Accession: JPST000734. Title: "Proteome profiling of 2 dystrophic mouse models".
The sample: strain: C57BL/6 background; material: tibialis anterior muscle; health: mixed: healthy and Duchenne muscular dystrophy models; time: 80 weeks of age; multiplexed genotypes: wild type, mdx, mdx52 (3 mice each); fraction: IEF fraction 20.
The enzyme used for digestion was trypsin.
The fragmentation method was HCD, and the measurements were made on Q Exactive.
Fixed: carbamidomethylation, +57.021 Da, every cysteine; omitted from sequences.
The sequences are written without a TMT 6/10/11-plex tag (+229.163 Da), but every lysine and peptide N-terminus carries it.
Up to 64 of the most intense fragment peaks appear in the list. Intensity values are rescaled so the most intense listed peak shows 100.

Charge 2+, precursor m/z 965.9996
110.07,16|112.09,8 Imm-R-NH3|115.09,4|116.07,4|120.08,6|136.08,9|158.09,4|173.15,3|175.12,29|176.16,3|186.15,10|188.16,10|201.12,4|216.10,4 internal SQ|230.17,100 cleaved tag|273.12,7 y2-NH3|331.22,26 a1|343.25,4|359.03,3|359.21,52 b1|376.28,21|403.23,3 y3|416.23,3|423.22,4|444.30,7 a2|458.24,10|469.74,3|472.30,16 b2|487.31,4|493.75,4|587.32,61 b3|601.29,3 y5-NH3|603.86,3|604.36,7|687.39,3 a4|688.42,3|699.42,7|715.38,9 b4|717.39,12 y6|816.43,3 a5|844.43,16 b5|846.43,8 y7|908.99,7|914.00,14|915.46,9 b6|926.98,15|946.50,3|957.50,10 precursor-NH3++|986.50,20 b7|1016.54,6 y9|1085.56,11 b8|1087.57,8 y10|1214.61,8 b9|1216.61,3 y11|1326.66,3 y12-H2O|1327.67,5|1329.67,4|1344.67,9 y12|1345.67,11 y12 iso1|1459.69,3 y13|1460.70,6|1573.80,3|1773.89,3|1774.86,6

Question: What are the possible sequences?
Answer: {"EIDQEAAVEVSQLRD": 0.99}

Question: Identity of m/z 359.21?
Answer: That peak, m/z 359.21, is b1: the first residue (E), charge 1+.